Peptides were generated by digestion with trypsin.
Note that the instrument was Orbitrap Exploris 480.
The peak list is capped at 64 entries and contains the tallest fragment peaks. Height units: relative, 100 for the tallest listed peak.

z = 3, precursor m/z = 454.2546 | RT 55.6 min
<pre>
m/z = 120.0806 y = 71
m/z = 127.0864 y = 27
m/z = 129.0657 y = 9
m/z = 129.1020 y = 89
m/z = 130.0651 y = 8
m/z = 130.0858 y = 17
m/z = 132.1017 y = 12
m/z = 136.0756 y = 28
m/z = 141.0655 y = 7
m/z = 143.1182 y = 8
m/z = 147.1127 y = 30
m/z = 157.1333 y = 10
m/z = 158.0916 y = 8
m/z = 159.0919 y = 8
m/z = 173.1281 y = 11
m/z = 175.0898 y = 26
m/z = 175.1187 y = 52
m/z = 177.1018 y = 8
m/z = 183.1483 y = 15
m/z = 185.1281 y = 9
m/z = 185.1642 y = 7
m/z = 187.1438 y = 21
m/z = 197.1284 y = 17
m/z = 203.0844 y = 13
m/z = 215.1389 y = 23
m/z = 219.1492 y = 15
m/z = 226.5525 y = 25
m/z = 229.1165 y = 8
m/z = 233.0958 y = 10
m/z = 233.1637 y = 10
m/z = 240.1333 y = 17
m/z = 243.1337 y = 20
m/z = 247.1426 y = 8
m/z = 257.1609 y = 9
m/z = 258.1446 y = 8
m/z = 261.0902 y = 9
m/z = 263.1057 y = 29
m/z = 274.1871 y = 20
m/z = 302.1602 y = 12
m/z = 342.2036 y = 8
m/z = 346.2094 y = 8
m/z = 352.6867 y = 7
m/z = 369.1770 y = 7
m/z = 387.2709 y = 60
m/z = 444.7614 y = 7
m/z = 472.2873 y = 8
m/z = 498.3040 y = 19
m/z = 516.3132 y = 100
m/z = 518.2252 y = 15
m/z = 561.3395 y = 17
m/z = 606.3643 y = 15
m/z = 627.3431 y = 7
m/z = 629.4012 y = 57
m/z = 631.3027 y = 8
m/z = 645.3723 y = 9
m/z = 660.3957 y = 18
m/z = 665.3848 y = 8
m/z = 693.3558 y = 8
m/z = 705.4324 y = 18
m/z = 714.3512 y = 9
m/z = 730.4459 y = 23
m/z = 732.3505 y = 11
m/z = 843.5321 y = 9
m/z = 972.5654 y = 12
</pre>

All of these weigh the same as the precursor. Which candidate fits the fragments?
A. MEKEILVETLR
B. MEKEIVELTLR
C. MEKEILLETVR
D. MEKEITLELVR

Option D: MEKEITLELVR. Count of matched b and y ions: 7 for A, 7 for B, 8 for C and 12 for D.

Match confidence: 0.99
Fragment ions:
y1-NH3 158.0916
y1 175.1187
a2 233.0958
y2-NH3 257.1609
b2 261.0902
y2 274.1871
ELV internal 342.2036
y3 387.2709
y4-H2O 498.3040
y4 516.3132
b4 518.2252
y5 629.4012
b5 631.3027
b6-H2O 714.3512
y6 730.4459
b6 732.3505
y7 843.5321
y8 972.5654